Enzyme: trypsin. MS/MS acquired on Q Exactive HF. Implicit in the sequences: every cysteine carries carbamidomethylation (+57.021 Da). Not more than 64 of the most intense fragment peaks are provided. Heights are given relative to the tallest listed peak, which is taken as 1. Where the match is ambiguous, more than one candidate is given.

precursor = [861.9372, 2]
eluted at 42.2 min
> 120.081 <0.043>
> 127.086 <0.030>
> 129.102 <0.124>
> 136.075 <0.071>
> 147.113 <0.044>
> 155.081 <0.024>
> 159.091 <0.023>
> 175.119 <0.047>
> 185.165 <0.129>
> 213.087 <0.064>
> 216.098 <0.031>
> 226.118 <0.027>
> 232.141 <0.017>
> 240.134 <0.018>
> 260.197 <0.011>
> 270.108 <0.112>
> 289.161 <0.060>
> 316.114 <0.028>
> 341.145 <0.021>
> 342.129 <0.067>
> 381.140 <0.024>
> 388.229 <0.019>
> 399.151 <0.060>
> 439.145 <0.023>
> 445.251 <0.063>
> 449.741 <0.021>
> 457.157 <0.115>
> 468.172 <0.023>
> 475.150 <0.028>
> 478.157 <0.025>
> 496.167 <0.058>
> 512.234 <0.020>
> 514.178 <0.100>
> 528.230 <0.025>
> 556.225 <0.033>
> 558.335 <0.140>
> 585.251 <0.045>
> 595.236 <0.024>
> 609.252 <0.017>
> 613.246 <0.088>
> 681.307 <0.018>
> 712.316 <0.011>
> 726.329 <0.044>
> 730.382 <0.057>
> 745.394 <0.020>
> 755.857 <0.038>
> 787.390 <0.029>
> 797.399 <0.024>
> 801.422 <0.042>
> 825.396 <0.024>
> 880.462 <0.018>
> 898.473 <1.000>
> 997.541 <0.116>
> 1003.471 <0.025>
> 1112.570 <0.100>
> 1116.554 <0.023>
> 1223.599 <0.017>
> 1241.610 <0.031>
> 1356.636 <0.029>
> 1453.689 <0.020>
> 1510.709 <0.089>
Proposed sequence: VIGPDEDVPAGDIGVGGR - 99%
Mods: none | Share of listed intensity explained: 73% | Cleavages seen: 15 of 17 | Observed mass: 1721.860 Da
Explained peaks:
  175.119 y1
  232.141 y2
  289.161 y3
  388.229 y4
  445.251 y5
  558.335 y6
  730.382 y8
  801.422 y9
  898.473 y10
  449.741 y10++
  997.541 y11
  1112.570 y12
  1241.610 y13
  1356.636 y14
  1453.689 y15
  1510.709 y16
  755.857 y16++
  726.329 b7
  825.396 b8
  880.462 y10-H2O
  1223.599 y13-H2O
  185.165 a2
  797.399 a8
  127.086 internal GP-CO
  155.081 internal GP
  213.087 internal PD
  226.118 internal PAG
  270.108 internal GPD
  341.145 internal PAGD
  342.129 internal PDE
  399.151 internal GPDE
  457.157 internal PDED
  556.225 internal PDEDV